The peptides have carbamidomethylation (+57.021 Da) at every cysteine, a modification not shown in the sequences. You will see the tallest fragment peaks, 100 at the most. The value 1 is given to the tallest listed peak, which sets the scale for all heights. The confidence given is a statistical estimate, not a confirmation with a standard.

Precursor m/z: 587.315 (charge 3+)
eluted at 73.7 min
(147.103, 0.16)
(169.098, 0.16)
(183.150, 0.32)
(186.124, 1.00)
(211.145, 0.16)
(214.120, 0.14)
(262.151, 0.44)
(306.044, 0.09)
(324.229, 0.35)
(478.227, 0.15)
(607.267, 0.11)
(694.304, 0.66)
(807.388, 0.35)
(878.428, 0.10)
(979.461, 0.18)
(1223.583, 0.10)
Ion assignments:
a2: 186.124
y6: 694.304
y2: 262.151
y7: 807.388
PIL internal: 324.229
PI-CO internal: 183.150
y9: 979.461
PI internal: 211.145
y4: 478.227
b2: 214.120
y5: 607.267
y11: 1223.583
y8: 878.428
ID: NVPILMLTALSETDSR
Confidence: 99%
Other contenders: nothing close
Modified residues: none
Monoisotopic mass: 1758.9186 Da
Share of listed intensity explained: 91%
From protein: Flagellar transcriptional regulator FtcR (BruAb1_1512, Q57BZ4)
Residues: 90-105
Stretches of unproven order: N1-V2, P3-L5, M6-L7, T13-D14, S15-R16

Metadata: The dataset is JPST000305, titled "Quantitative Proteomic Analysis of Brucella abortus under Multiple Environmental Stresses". Source species: Brucella abortus. Cells were washed, sonicated in lysis buffer, then proteins were reduced, alkylated and trypsin-digested in solution. Nano-LC C18, 195 min gradient, Q Exactive HF, data-dependent top-15 HCD, label-free quantification with Proteome Discoverer/SEQUEST. The peptides result from digestion with trypsin.